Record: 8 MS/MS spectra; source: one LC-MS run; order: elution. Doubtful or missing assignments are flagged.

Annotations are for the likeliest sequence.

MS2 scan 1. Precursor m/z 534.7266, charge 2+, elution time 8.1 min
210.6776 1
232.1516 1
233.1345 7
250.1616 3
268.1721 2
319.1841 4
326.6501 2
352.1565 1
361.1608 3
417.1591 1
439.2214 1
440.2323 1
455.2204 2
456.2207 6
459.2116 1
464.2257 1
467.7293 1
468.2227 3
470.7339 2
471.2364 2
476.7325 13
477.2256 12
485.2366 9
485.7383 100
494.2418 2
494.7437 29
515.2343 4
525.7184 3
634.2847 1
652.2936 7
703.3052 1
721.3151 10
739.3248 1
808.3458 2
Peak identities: 232.1516 b2-H2O | 233.1345 b2-NH3 | 250.1616 b2 | 268.1721 y2 | 319.1841 b3-H3PO4 | 326.6501 y5++ | 352.1565 b6-H3PO4++ | 361.1608 y6-H3PO4++ | 417.1591 b3 | 485.7383 precursor-H3PO4++ | 515.2343 y4 | 525.7184 precursor-H2O++ | 634.2847 y5-H2O | 652.2936 y5 | 703.3052 b6-H3PO4 | 721.3151 y6-H3PO4
Call: SR(+6)S(ph)HSC(cam)SR(+6), 90%; alternatively S(ph)R(+6)SHSC(cam)SR(+6), 10%
Too few site-determining ions to place the modification firmly.
Intensity explained: 63%; Source protein: NF-kappa-B-activating protein (NKAP, Q8N5F7); Residues the ladder does not order: S1-R2, S5-C6, S7-R8

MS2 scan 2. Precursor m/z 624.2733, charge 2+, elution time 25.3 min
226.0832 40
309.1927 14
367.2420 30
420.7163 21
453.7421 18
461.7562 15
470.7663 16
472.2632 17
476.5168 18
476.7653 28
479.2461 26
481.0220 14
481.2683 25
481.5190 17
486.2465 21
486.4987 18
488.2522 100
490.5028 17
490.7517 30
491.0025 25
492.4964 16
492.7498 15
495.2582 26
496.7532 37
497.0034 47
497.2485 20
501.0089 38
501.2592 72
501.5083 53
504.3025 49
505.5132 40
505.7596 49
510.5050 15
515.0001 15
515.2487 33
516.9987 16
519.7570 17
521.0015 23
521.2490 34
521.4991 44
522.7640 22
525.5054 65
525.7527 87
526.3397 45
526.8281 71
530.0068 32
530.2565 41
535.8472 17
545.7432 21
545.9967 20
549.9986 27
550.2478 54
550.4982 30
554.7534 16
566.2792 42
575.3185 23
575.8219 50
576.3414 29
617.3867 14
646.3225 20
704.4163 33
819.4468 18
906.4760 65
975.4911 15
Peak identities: 309.1927 y5++ | 367.2420 y3 | 453.7421 y8++ | 488.2522 y9-H3PO4++ | 504.3025 y4 | 617.3867 y5 | 704.4163 y6 | 819.4468 y7 | 906.4760 y8 | 975.4911 y9-H3PO4
Call: SSS(ph)SDSIHSVR(+6), 85%; alternatively S(ph)SSSDSIHSVR(+6), 10%; alternatively SS(ph)SSDSIHSVR(+6), 5%
Too few site-determining ions to place the modification firmly.
Intensity explained: 18%; Source protein: Protein phosphatase Slingshot homolog 1 (SSH1, Q8WYL5); Residues the ladder does not order: S1-S3, S9-R11

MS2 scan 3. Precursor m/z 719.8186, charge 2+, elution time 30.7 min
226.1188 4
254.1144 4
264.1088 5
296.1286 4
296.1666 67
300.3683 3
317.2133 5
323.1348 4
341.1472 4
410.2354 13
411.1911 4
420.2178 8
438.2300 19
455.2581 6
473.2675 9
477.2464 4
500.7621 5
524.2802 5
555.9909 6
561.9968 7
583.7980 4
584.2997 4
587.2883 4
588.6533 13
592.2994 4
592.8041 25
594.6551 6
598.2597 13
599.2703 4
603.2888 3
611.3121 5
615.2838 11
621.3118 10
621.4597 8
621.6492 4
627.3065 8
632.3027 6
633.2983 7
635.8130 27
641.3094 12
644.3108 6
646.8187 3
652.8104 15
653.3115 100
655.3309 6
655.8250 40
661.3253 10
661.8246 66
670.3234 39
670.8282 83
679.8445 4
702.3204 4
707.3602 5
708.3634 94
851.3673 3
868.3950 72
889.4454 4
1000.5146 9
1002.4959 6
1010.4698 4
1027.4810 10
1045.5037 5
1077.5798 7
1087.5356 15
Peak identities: 254.1144 b3-H3PO4 | 296.1666 y2 | 317.2133 PSK(+4) internal | 341.1472 b4-H3PO4 | 411.1911 y3 | 473.2675 b5-H3PO4 | 477.2464 PSK(+4)C(cam) internal | 500.7621 y8++ | 524.2802 y4 | 583.7980 y10-H2O++ | 584.2997 y10-H2O++ isotope | 592.8041 y10++ | 611.3121 y5 | 633.2983 b6-H3PO4 | 661.3253 PSK(+4)C(cam)PS internal | 670.8282 precursor-H3PO4++ | 708.3634 y6 | 851.3673 y7-NH3 | 868.3950 y7 | 1000.5146 y8 | 1045.5037 b10-H3PO4
Call: SS(ph)PSK(+4)C(cam)PSLDDR(+6), 75%; alternatively S(ph)SPSK(+4)C(cam)PSLDDR(+6), 25%
Too few site-determining ions to place the modification firmly.
Source protein: Breast cancer type 1 susceptibility protein (BRCA1, P38398)

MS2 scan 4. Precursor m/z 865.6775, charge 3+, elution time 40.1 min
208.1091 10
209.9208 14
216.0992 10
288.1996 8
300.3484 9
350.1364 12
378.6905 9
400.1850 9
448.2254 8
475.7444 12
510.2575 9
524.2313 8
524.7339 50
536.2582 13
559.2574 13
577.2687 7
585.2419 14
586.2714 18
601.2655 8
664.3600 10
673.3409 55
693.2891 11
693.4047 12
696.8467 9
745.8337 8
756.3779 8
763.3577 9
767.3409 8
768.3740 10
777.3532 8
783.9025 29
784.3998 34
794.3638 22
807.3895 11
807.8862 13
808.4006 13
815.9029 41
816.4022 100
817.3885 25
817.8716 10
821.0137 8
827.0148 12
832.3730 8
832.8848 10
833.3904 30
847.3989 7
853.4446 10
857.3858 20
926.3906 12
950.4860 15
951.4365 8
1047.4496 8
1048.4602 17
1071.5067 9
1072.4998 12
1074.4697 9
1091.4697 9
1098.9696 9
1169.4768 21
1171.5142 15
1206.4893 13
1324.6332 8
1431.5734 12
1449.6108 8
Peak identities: 288.1996 y2 | 350.1364 SFD internal | 378.6905 y6-H3PO4++ | 400.1850 b4 | 448.2254 y3 | 475.7444 y8-H3PO4++ | 524.7339 y8++ | 559.2574 y4-NH3 | 601.2655 b6 | 673.3409 y5 | 756.3779 y6-H3PO4 | 853.4446 y7-H3PO4 | 857.3858 b8 | 926.3906 b9-H2O | 950.4860 y8-H3PO4 | 1048.4602 y8 | 1074.4697 b10-NH3 | 1091.4697 b10 | 1206.4893 b11 | 1449.6108 b14-H3PO4
Call: SPSQNSQQSFDSSS(ph)PPT(ph)PQC(cam)HK(+4), 50%; alternatively SPSQNSQQSFDS(ph)SSPPT(ph)PQC(cam)HK(+4), 30%; alternatively SPSQNSQQSFDSS(ph)SPPT(ph)PQC(cam)HK(+4), 15%; alternatively SPSQNSQQS(ph)FDSSSPPT(ph)PQC(cam)HK(+4), 5%
Too few site-determining ions to place the modification firmly.
Source protein: Breakpoint cluster region protein (BCR, P11274)

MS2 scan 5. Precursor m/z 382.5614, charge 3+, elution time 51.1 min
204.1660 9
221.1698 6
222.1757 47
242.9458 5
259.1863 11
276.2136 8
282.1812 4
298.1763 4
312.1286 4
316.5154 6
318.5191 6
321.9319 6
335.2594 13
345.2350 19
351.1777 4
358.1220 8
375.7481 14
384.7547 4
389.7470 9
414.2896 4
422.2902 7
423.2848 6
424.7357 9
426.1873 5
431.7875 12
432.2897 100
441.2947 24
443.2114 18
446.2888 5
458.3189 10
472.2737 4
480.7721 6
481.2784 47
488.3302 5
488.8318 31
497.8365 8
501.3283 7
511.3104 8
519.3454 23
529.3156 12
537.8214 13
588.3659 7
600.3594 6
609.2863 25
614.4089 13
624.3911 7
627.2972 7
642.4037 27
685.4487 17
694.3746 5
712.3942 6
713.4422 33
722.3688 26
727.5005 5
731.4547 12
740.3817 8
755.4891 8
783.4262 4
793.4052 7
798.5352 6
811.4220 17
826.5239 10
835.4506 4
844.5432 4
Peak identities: 204.1660 y2-H2O | 222.1757 y2 | 276.2136 IR(+6) internal | 298.1763 PSL internal | 335.2594 y3 | 375.7481 y7-H3PO4++ | 422.2902 y4 | 424.7357 y7++ | 432.2897 y8-H3PO4++ | 443.2114 IR(+6)S(ph) internal | 472.2737 y8-H2O++ | 481.2784 y8++ | 488.8318 y9-H3PO4++ | 519.3454 y5 | 537.8214 y9++ | 588.3659 y6-H3PO4 | 713.4422 b7-H3PO4 | 783.4262 a7 | 793.4052 b7-H2O | 811.4220 b7 | 826.5239 b8-H3PO4
Call: ALIR(+6)S(ph)PSLAK(+4), 99%
Intensity explained: 52%; Source protein: Low density lipoprotein receptor adapter protein 1 (LDLRAP1, Q5SW96); Residues the ladder does not order: R4-S5, A9-K10

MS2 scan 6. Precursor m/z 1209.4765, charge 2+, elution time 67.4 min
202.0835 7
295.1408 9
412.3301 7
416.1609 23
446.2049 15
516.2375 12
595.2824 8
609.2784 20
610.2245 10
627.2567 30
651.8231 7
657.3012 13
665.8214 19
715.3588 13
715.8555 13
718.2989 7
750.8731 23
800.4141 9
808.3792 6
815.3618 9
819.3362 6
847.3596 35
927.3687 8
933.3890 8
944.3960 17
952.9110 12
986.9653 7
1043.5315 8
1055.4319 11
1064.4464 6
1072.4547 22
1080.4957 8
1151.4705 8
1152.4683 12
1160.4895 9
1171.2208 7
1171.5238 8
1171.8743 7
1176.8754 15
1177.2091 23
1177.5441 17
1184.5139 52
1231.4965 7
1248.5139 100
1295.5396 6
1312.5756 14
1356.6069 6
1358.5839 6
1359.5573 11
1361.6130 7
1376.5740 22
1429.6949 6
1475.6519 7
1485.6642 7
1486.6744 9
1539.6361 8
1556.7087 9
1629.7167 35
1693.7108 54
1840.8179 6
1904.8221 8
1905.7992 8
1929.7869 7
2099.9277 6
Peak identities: 202.0835 b2 | 416.1609 b4-H3PO4 | 446.2049 PGYQ internal | 516.2375 y4 | 627.2567 b6-H3PO4 | 657.3012 PNPGYQ internal | 718.2989 y6 | 815.3618 y15-CH4SO++ | 847.3596 y15++ | 933.3890 y8 | 944.3960 b9-H3PO4 | 952.9110 y17++ | 1072.4547 b10-H3PO4 | 1151.4705 y10 | 1160.4895 precursor-H3PO4++ | 1184.5139 y11-CH4SO | 1231.4965 y11-NH3 | 1248.5139 y11 | 1312.5756 y12-CH4SO | 1359.5573 y12-NH3 | 1376.5740 y12 | 1539.6361 y13 | 1629.7167 y15-CH4SO | 1693.7108 y15 | 1840.8179 y17-CH4SO | 1904.8221 y17
Call: NSMT(ph)PNPGYQPSMNTSDMM(ox)GR(+6), 55%; alternatively NSMT(ph)PNPGYQPSMNTSDM(ox)MGR(+6), 40%
Too few site-determining ions to place the modification firmly.
Source protein: AT-rich interactive domain-containing protein 1A (ARID1A, O14497)

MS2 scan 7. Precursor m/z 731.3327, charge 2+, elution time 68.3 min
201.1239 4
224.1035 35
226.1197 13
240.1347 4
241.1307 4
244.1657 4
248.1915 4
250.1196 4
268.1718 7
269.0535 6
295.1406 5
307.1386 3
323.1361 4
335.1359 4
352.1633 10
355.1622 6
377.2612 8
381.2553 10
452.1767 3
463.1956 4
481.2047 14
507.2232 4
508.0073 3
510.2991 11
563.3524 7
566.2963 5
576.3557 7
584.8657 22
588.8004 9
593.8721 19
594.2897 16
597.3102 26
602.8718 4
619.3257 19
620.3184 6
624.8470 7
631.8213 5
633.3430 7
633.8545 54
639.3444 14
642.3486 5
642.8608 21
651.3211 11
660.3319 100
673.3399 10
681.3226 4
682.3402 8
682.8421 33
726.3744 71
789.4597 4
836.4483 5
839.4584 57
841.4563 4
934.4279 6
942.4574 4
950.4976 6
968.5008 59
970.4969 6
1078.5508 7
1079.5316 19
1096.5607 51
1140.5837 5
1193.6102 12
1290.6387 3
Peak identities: 201.1239 LS internal | 226.1197 PQ internal | 268.1718 y2 | 269.0535 b2 | 355.1622 PQE internal | 381.2553 y3 | 510.2991 y4 | 588.8004 y10-NH3++ | 597.3102 y10++ | 631.8213 y11-H3PO4++ | 639.3444 y5 | 682.3402 precursor-H3PO4++ | 726.3744 y6 | 839.4584 y7 | 950.4976 y8-H2O | 968.5008 y8 | 1078.5508 y9-H2O | 1079.5316 y9-NH3 | 1096.5607 y9 | 1193.6102 y10
Call: TS(ph)PQELSEELSR(+6), 95%
Intensity explained: 44%; Source protein: E3 ubiquitin-protein ligase NEDD4-like (NEDD4L, Q96PU5); Residues the ladder does not order: T1-S2, S11-R12

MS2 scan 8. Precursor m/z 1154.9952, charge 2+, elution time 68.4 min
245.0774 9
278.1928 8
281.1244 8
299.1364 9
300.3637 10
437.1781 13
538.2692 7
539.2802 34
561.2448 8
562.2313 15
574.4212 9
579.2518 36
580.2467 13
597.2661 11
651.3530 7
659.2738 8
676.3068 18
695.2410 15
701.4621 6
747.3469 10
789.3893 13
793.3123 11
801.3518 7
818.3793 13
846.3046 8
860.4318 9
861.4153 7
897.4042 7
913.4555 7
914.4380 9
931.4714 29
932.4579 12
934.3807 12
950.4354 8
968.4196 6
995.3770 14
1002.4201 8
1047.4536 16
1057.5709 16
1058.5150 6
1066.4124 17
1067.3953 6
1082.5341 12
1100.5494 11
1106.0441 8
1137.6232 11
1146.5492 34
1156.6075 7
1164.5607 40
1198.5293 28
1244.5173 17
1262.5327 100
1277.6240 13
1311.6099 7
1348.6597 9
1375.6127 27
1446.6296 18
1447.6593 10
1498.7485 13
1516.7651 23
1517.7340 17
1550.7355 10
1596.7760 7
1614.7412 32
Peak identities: 299.1364 b4-H3PO4 | 539.2802 y5 | 597.2661 b7-H3PO4 | 695.2410 b7 | 793.3123 y7 | 846.3046 b9-NH3 | 897.4042 y9-H3PO4 | 995.3770 y9 | 1047.4536 b11 | 1066.4124 y10 | 1164.5607 y12-H3PO4 | 1198.5293 y12-CH4SO | 1244.5173 y12-H2O | 1262.5327 y12 | 1277.6240 y13-H3PO4 | 1311.6099 y13-CH4SO | 1375.6127 y13 | 1516.7651 y16-H3PO4 | 1550.7355 y16-CH4SO | 1614.7412 y16
Call: AASS(ph)PSNPAALPVASDSS(ph)PM(ox)GSK(+4), 60%; alternatively AASS(ph)PSNPAALPVASDS(ph)SPM(ox)GSK(+4), 15%; alternatively AAS(ph)SPSNPAALPVASDSS(ph)PM(ox)GSK(+4), 10%
Too few site-determining ions to place the modification firmly.
Source protein: Retinoic acid-induced protein 1 (RAI1, Q7Z5J4)

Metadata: Organism(s): Homo sapiens. Sample conditions: strain: Jurkat (CD22BBz CAR clone) co-incubated with NALM6; material: cells; time: 15 min co-incubation; extract: phosphopeptides (TiO2 and Fe-NTA enrichment); fraction: high pH fraction 11. Digested with trypsin. Spectra were recorded on Q Exactive HF-X using HCD fragmentation.